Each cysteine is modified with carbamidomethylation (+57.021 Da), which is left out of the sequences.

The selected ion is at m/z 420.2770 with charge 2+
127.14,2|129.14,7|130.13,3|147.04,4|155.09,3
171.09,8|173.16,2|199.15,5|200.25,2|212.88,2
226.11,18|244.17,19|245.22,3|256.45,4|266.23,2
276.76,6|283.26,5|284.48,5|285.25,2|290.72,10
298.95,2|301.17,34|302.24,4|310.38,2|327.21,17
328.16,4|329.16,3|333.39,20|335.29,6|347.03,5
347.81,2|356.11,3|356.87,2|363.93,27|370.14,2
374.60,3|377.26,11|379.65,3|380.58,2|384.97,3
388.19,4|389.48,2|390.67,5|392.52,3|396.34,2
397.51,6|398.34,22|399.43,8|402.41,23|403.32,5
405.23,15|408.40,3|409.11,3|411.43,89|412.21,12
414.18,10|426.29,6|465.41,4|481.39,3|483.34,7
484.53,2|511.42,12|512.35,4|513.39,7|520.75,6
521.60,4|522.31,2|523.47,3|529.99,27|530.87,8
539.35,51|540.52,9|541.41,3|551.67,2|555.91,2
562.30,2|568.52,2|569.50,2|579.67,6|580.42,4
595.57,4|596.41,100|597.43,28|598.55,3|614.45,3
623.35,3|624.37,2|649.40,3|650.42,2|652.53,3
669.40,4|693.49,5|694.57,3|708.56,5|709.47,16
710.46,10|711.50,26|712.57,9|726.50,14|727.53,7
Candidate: IGRVLGPK
Chance of being right: 0.99
Also possible: none close
Modifications: none
Molecular formula: C38H70N12O9
Explained intensity: 54%
Bonds covered: 7 of 7
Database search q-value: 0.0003
From protein: Large ribosomal subunit protein uL1 (rplA, Q06797)
Residues: 127-134
Protein's organism: Bacillus subtilis
Observed mass: 838.539 Da
Ions assigned: 129.14 is y1-H2O; 147.04 is y1; 171.09 is b2; 226.11 is y2-H2O; 244.17 is y2; 301.17 is y3; 327.21 is b3; 363.93 is y7(2+); 411.43 is precursor-H2O(2+); 414.18 is y4; 426.29 is b4; 513.39 is y5; 539.35 is b5; 540.52 is b5 isotope; 596.41 is b6; 597.43 is b6 isotope; 669.40 is y6; 693.49 is b7; 694.57 is b7 isotope; 709.47 is y7-NH3; 710.46 is y7-NH3 isotope; 726.50 is y7; 727.53 is y7 isotope

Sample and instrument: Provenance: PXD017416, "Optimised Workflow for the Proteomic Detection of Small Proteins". Sample organism: Bacillus subtilis subsp. subtilis str. 168. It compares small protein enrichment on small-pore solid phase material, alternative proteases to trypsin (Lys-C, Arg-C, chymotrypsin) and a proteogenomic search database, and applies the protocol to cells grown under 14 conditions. Conditions of this sample: strain: 168 trp+; material: cells; extract: Lys-C digest; method: LTQ Orbitrap Elite, CID. Digest: trypsin. The fragmentation method was CID. Fragment masses are of low resolution, good to about 0.5 m/z.